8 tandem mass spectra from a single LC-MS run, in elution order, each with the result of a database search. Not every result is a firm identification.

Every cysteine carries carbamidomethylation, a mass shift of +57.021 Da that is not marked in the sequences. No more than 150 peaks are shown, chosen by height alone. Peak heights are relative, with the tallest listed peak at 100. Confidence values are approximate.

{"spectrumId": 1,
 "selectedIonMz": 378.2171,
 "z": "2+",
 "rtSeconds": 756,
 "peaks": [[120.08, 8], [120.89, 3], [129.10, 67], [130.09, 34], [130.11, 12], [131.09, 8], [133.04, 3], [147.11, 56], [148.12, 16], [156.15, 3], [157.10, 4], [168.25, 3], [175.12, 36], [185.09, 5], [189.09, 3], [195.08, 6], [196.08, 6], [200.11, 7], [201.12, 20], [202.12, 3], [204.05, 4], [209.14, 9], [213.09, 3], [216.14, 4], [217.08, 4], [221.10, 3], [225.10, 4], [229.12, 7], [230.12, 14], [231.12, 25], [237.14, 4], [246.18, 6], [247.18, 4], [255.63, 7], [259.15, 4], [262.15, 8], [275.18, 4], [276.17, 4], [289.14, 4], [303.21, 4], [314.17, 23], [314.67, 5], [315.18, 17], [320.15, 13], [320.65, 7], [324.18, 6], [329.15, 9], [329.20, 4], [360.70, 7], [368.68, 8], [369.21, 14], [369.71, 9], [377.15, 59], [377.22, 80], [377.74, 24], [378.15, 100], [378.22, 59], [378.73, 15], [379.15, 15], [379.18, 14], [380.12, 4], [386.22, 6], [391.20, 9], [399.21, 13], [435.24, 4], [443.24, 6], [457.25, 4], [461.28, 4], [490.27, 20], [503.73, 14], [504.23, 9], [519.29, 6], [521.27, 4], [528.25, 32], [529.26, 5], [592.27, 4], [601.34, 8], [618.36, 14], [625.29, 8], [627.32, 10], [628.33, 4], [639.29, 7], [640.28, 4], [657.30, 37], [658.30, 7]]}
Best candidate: unknown
Measured neutral mass: 754.420 Da

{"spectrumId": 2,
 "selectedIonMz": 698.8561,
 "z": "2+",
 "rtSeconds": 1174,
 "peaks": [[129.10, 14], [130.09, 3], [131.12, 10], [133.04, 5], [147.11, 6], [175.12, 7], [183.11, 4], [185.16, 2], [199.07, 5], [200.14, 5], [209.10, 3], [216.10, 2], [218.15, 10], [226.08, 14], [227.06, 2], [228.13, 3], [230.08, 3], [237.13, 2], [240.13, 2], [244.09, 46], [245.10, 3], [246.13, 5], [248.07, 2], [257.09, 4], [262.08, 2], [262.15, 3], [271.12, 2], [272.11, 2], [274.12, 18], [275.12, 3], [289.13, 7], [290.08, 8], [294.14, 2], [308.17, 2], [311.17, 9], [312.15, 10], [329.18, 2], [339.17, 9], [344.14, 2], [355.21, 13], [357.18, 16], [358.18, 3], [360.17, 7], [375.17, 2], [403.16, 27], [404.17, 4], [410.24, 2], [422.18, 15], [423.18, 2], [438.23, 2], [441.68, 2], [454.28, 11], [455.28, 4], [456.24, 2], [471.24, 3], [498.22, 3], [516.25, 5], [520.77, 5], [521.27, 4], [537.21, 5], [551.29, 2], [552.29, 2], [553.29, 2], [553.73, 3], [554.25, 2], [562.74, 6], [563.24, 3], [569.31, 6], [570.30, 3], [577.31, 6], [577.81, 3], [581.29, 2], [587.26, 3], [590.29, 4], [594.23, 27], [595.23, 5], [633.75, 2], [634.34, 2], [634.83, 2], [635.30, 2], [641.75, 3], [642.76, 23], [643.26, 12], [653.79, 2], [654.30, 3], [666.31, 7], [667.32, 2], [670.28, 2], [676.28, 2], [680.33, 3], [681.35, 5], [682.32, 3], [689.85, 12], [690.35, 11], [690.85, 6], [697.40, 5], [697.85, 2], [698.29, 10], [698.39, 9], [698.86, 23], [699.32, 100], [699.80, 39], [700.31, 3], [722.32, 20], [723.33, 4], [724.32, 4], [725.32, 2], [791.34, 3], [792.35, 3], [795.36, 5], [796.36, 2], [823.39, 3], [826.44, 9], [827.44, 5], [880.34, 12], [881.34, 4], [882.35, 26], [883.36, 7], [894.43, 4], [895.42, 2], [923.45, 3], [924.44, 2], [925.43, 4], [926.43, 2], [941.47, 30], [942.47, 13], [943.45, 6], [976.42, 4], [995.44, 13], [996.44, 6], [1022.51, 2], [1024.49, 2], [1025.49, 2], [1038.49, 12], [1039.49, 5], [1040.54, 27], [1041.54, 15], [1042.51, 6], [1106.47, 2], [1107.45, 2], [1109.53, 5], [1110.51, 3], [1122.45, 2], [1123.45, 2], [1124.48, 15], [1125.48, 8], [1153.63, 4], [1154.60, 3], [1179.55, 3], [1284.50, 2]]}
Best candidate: none found
Measured neutral mass: 1395.698 Da

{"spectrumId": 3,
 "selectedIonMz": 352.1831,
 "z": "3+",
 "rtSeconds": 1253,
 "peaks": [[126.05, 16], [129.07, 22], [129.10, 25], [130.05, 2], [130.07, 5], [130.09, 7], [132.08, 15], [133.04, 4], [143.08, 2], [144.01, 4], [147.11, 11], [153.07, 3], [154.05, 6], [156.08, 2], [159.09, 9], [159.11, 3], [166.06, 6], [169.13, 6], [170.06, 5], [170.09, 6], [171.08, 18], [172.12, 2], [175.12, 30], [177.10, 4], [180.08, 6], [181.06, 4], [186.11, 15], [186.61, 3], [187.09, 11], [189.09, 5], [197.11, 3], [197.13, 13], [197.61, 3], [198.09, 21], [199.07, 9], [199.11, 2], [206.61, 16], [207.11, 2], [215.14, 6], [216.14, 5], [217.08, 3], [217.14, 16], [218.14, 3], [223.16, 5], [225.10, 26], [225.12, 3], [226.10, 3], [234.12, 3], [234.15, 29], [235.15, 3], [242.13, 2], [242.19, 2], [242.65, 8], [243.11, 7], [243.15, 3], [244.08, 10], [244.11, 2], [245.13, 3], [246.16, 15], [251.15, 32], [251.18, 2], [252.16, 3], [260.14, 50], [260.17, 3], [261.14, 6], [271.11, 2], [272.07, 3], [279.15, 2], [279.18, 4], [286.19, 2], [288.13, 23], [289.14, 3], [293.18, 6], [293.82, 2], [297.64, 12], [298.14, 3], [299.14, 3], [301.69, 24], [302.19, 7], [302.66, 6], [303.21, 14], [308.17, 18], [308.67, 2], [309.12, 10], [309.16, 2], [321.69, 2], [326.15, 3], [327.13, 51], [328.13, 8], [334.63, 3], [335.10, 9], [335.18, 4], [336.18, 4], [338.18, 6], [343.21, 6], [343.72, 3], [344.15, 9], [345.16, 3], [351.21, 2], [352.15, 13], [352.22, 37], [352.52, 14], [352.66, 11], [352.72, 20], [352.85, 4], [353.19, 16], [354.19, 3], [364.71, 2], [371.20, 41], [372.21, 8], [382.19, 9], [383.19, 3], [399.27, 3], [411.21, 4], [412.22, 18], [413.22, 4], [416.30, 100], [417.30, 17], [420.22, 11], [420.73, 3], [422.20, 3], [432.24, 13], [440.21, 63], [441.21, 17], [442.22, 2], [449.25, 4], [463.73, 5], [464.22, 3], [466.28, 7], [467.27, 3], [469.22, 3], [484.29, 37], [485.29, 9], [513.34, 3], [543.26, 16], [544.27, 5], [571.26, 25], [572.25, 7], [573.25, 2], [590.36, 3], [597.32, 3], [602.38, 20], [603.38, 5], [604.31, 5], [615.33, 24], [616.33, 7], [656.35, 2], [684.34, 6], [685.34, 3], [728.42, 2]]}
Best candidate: no confident match
Measured neutral mass: 1053.527 Da

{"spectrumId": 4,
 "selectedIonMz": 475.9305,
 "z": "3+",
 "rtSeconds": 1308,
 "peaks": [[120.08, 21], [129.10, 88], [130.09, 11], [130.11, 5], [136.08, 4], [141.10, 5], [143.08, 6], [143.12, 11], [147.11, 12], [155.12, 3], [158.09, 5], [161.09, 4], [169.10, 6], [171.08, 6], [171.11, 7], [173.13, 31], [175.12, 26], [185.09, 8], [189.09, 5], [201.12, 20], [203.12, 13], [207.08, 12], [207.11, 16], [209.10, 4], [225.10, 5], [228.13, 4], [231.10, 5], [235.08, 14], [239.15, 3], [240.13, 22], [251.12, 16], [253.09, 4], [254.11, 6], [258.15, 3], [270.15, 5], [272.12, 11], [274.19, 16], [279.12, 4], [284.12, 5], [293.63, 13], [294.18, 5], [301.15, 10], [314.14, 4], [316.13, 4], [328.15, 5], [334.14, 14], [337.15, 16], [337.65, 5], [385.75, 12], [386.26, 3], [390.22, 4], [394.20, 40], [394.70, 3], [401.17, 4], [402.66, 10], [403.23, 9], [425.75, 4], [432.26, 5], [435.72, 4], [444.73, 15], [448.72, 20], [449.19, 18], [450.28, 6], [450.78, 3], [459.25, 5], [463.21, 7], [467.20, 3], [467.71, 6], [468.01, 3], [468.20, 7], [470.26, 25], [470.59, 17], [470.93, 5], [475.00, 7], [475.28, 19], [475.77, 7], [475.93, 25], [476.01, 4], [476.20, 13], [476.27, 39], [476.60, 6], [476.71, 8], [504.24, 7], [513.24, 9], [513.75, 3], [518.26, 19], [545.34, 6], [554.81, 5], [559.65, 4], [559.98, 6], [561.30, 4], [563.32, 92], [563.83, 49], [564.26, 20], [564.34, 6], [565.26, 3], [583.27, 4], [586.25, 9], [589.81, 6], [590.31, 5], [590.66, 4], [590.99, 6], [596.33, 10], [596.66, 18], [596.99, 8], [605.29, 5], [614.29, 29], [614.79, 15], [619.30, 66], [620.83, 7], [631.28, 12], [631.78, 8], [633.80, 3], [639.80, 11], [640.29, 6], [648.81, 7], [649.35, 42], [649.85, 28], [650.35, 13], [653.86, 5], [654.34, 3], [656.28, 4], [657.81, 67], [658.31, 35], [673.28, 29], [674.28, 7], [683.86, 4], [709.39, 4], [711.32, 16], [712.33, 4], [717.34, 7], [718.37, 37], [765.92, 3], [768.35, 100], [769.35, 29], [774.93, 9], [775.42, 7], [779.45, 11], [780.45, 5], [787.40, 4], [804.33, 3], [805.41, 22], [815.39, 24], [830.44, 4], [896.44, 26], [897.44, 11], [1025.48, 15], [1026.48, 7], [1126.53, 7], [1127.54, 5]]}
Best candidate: KGDPEEGRLVVAR, 90%
Mods: none; Formula: C60H104N20O20; Calculated monoisotopic mass: 1424.7736 Da; Explained intensity: 20%; Backbone bonds with an ion: 6 of 12; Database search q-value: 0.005; Taxon: Dicentrarchus labrax; Measured neutral mass: 1424.770 Da
Ions assigned: y10(2+) 563.32, y12(2+) 649.35, parent(3+) 13C 476.27, y12(2+) 13C 649.85, y1 175.12, parent(3+) 475.93, parent-NH3(3+) 470.26, parent-NH3(3+) 13C 470.59, y12(2+) 13C2 650.35, y7(2+) 385.75, b3 301.15, y11(2+) 620.83, y8(2+) 450.28, parent(3+) 13C2 476.60, b2-NH3 169.10, b3-NH3 284.12, y10-NH3(2+) 554.81, y1-NH3 158.09, parent-NH3(3+) 13C2 470.93, b6 656.28, y8(2+) 13C 450.78, y7(2+) 13C 386.26
Looks chimeric with: M(+15.99)SVTDEVR (2+), giving b2 235.08, y2 274.19, b3 334.14, y3 403.23, y4 518.26, y5 619.30, y6 718.37, y7 805.41

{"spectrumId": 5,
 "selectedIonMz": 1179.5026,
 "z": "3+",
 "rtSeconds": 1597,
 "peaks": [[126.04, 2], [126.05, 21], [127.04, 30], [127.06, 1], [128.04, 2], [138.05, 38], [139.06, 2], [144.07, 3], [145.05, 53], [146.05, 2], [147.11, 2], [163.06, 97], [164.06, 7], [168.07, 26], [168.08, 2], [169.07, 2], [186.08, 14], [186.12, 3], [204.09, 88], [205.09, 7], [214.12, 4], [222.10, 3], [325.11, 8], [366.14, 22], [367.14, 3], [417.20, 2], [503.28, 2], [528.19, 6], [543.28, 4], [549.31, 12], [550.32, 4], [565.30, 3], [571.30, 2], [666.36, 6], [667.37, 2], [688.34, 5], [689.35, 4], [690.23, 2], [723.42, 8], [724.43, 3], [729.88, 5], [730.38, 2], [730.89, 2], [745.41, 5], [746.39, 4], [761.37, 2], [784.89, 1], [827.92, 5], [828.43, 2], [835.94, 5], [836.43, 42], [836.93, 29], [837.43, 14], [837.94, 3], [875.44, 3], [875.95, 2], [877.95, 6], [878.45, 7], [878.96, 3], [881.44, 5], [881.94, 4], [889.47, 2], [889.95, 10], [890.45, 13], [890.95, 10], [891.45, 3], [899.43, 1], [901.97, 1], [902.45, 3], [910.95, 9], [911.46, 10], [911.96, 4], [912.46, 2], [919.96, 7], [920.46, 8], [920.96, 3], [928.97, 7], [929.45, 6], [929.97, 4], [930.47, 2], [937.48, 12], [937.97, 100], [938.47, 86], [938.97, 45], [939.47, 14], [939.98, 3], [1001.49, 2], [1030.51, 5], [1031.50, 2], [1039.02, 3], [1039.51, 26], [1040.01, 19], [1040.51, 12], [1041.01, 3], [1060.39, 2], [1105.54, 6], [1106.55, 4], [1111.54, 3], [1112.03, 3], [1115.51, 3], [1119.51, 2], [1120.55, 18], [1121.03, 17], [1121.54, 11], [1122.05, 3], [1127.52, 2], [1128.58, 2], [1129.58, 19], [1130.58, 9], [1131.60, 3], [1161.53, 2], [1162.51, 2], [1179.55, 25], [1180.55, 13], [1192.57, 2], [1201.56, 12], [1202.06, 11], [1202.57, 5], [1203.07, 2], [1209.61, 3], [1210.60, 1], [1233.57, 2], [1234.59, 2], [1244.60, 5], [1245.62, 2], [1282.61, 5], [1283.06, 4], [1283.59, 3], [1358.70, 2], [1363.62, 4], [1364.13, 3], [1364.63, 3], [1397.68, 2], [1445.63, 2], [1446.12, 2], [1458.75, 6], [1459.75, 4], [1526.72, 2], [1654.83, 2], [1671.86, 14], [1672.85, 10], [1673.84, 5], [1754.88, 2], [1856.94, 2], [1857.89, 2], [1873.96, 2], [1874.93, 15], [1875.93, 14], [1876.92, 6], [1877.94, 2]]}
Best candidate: no peptide assigned
Measured neutral mass: 3535.486 Da

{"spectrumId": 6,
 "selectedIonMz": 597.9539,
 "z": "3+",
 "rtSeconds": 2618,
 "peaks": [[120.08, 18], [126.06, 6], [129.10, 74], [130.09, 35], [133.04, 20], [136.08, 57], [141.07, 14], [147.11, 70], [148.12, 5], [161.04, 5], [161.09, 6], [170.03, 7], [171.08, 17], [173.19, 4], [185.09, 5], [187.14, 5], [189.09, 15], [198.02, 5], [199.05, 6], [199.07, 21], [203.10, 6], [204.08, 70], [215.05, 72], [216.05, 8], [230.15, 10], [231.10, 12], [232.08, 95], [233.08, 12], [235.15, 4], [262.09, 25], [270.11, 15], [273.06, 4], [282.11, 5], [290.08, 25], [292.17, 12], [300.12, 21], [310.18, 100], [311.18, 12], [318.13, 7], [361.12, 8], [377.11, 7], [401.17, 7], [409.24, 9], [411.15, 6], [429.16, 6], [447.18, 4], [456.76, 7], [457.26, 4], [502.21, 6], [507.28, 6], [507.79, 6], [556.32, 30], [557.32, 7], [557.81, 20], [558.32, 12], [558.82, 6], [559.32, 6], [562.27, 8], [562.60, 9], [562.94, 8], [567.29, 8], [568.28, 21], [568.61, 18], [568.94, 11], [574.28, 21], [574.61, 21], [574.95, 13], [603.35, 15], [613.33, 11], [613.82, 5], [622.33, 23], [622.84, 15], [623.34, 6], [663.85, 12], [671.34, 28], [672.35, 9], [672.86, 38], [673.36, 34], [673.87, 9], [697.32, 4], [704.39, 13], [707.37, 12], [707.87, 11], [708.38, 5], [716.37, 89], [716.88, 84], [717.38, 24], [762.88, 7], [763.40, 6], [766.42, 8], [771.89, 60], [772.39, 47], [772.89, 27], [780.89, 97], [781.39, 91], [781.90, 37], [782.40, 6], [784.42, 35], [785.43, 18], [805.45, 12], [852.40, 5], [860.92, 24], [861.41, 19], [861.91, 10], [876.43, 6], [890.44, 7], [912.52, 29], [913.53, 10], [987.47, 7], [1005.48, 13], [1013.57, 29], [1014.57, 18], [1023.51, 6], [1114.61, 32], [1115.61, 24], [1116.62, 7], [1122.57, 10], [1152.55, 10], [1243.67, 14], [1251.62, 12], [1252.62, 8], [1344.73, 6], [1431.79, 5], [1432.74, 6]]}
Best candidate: unassigned
Measured neutral mass: 1790.840 Da

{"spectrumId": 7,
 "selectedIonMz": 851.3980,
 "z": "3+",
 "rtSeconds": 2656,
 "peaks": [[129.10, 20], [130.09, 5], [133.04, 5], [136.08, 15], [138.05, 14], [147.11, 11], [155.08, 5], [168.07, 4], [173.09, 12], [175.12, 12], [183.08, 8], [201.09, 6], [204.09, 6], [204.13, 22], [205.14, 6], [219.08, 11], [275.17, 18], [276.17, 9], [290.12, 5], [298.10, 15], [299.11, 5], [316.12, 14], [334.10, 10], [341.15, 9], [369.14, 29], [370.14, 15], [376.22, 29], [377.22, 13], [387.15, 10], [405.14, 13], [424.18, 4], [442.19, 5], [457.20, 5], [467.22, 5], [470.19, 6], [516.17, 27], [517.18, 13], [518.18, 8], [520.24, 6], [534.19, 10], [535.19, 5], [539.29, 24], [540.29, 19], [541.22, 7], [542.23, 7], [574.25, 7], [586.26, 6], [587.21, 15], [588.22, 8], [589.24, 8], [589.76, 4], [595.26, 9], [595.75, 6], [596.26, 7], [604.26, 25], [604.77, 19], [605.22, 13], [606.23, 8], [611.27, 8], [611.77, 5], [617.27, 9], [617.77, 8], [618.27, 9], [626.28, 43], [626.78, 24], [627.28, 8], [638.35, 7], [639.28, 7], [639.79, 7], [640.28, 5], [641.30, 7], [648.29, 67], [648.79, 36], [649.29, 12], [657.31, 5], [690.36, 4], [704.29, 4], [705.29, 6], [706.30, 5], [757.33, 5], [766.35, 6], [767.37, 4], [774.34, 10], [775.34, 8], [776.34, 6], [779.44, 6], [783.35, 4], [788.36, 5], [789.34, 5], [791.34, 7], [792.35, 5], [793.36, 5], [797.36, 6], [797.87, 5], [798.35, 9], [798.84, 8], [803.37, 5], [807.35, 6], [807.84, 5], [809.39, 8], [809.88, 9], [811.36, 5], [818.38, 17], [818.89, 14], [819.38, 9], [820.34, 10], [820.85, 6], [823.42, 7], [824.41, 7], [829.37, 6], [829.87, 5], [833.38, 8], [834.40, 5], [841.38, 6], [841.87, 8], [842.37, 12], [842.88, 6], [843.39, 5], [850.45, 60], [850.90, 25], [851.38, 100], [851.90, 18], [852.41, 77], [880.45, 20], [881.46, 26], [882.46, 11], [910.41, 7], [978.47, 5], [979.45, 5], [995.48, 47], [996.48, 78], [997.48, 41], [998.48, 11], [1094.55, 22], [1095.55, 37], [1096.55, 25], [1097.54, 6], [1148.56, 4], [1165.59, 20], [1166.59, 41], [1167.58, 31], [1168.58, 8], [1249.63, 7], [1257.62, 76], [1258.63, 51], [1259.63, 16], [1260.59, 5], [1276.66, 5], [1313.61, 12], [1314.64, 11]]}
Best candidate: unidentified
Measured neutral mass: 2551.172 Da
Part of the spectrum fits: EADAM(+15.99)AVDGGQVYTAGK (2+), giving y1 147.11, b2 201.09, y2 204.13, y3 275.17, b3 316.12, y4 376.22, b4 387.15, b5 534.19, y5 539.29, b6 605.22, y6 638.35, b7 704.29, y9 880.45, y10 995.48, y11 1094.55, y12 1165.59

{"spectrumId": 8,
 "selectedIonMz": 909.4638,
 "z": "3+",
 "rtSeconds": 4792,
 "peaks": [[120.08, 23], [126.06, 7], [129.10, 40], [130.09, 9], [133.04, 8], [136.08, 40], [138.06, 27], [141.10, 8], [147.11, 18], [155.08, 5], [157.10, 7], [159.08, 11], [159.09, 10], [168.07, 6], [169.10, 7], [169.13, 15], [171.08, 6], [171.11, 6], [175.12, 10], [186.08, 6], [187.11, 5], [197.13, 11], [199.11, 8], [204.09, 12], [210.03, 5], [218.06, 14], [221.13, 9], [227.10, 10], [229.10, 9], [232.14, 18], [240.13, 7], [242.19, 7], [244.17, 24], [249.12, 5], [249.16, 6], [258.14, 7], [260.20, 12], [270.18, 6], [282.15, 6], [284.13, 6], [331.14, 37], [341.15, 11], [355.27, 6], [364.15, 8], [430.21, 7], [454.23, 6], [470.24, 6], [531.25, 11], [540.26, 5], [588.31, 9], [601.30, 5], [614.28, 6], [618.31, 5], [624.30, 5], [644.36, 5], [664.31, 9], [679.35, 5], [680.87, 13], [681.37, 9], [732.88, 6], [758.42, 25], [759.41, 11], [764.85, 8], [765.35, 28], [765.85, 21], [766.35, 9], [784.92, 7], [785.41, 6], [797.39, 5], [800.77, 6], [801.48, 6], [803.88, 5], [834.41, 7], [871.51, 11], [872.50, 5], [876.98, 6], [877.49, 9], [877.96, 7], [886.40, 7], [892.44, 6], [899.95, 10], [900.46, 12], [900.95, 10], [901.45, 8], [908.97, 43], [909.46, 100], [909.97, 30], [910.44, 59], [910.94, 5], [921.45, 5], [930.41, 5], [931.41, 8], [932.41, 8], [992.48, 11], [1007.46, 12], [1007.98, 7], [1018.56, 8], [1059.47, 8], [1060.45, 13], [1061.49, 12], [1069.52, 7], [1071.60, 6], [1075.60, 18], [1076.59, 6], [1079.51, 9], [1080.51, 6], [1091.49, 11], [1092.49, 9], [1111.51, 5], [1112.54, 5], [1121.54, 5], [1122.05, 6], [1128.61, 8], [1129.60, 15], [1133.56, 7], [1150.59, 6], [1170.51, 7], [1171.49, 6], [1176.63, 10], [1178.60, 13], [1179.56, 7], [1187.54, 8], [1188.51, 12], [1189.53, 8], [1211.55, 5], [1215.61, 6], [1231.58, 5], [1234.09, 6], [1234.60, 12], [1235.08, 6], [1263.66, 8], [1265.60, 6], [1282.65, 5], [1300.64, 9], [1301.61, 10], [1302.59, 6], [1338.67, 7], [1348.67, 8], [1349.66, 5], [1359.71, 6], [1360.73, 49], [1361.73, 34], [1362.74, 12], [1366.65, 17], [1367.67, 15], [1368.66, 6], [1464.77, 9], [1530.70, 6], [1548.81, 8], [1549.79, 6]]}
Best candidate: no peptide assigned
Measured neutral mass: 2725.370 Da

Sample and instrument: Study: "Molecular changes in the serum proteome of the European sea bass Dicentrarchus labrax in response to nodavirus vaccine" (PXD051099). The origin of the sample is Dicentrarchus labrax. Conditions of this sample: material: blood serum. Cleavage enzyme: trypsin. Which instrument? Orbitrap Exploris 480.